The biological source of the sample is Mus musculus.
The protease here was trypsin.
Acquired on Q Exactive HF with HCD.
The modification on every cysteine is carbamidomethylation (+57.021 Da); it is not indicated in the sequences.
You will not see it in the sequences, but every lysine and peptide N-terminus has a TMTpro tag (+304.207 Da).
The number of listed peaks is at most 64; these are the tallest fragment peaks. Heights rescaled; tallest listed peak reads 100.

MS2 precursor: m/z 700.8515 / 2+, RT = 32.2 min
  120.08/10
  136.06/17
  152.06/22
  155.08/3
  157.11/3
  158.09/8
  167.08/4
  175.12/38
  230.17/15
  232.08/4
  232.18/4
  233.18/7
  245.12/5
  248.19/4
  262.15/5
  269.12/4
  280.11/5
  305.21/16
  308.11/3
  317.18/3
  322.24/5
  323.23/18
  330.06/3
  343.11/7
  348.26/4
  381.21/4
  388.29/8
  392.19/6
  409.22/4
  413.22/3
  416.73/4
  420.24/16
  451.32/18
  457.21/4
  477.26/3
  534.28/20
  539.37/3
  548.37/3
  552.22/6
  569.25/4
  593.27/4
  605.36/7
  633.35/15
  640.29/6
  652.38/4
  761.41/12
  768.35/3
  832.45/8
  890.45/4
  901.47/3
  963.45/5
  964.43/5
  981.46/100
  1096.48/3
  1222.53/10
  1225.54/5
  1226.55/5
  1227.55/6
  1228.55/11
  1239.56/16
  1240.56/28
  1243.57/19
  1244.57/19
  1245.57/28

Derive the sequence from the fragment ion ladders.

Converting the precursor at m/z 700.8515 (2+) to neutral mass gives 1399.688 Da.

Reading the y ions from the C-terminus, with water plus a proton (19.018) as the start:
y1 175.12: +156.10 = R
y2 262.15: +87.03 = S
y3 409.22: +147.07 = F
y4 569.25: +160.03 = C(+57.02)
y5 640.29: +71.04 = A
y6 768.35: +128.06 = Q
y ion 981.46: +213.11 = a mass that would fit G + R, or N + V
The gap from the last y ion to the whole peptide (MH+) is 419.24, which corresponds to D with the terminal +304.21

b series, N-terminal end first, starting from the mass of a proton (1.007):
b1 420.24: +419.23 = D with the terminal +304.21
b2 477.26: +57.02 = G
b3 534.28: +57.02 = G
b4 633.35: +99.07 = V
b5 761.41: +128.06 = Q
b6 832.45: +71.04 = A

The match is DGGVQACFSR (calculated mass 1399.684 Da).

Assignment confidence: very strong, 99%
Annotation: y9 = 981.46, y1 = 175.12, b3 = 534.28, cleaved tag = 305.21, b1 = 420.24, b4 = 633.35, b5 = 761.41, imm F = 120.08, b6 = 832.45, y1-NH3 = 158.09, a4 = 605.36, y5 = 640.29, y4-NH3 = 552.22, y3-NH3 = 392.19, y9-NH3 = 964.43, y2-NH3 = 245.12, internal-CF-CO = 280.11, y2 = 262.15, y9-H2O = 963.45, y3 = 409.22, internal-AC = 232.08, y4 = 569.25, y6 = 768.35, b2 = 477.26, y1-H2O = 157.11, internal-CF = 308.11